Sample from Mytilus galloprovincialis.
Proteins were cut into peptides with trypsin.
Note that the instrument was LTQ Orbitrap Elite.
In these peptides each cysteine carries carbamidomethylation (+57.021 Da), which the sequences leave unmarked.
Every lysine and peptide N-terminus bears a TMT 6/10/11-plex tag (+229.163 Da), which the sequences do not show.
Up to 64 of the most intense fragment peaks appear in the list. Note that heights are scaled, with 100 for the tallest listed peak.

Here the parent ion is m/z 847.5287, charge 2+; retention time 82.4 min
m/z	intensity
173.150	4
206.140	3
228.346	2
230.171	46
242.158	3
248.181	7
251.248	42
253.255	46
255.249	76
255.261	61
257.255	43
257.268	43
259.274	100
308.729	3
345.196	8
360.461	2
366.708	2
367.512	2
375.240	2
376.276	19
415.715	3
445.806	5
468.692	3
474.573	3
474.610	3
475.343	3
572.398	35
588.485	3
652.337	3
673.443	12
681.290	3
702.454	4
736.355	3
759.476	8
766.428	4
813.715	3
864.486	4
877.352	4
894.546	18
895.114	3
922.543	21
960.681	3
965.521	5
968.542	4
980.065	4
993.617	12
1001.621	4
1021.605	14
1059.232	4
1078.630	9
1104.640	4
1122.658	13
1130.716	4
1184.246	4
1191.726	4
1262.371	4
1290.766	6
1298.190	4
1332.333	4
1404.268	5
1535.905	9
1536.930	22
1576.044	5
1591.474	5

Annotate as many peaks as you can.
376.28 y1+, 475.34 y2+, 572.40 y3+, 673.44 y4+, 345.20 b1+, 702.45 b2+, 759.48 b3+, 922.54 b4+, 1021.61 b5+, 1122.66 b6+, 1104.64 b6-H2O+, 894.55 a4+, 993.62 a5+, 230.17 whole tag

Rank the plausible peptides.
DKGYVTPVK
Chance of being right: 0.99

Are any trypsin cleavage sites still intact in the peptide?
1, after K2.

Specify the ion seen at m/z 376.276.
m/z 376.276 is identified as y1+, representing the last residue (K), charge 1+.